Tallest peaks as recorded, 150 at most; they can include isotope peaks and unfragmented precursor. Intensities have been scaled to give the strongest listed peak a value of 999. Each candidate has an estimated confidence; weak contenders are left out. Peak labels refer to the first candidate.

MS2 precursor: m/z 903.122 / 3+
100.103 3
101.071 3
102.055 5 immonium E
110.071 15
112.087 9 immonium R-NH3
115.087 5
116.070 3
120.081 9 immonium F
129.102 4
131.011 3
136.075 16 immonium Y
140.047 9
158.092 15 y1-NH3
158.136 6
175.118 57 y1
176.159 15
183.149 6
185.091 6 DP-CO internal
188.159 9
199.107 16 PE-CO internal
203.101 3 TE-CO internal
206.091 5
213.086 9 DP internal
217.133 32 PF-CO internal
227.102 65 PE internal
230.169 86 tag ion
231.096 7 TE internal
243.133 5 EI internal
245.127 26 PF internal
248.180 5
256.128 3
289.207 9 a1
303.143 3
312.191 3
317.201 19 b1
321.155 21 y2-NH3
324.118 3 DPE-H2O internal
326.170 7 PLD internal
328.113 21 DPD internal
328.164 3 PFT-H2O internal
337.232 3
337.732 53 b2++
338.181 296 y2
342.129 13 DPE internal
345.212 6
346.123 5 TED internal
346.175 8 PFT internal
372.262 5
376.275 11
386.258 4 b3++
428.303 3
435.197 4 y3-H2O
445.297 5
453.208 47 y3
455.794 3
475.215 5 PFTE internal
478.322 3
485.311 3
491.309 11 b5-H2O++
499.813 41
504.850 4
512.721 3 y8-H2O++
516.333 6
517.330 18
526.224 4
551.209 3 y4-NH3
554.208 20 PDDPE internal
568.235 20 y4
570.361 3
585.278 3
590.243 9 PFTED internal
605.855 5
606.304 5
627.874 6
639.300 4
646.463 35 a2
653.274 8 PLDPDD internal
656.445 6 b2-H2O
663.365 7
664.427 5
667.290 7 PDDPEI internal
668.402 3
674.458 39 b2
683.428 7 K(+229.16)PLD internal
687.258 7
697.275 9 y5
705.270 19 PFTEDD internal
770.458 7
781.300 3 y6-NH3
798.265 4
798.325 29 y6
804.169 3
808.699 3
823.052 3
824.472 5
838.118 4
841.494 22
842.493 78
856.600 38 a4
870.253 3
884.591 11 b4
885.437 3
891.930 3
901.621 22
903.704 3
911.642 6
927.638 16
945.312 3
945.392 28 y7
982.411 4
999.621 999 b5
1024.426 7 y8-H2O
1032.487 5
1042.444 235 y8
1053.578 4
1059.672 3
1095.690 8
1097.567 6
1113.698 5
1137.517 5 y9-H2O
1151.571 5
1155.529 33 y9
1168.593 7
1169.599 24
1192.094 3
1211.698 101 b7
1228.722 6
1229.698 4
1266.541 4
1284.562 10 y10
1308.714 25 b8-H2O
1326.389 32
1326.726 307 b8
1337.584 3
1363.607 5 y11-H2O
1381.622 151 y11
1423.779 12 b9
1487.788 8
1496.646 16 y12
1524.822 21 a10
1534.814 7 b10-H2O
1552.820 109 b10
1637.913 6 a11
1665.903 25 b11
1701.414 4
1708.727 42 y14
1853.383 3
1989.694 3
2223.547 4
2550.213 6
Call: (+229.16)-SK(+229.16)PLDPDDPEIPFTEDDYR (almost certain)
Modifications: a TMT 6/10/11-plex tag on the N-terminus and a TMT 6/10/11-plex tag on K2
Intensity explained: 85%
Backbone bonds with an ion: 17 of 18
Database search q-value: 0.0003
Protein's organism: Nematostella vectensis

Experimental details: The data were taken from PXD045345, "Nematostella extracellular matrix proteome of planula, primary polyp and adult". Derived from Nematostella vectensis. Recorded for this sample: material: decellularized mesoglea (extracellular matrix). Digestion enzyme: trypsin. Tandem mass spectra were obtained on Q Exactive.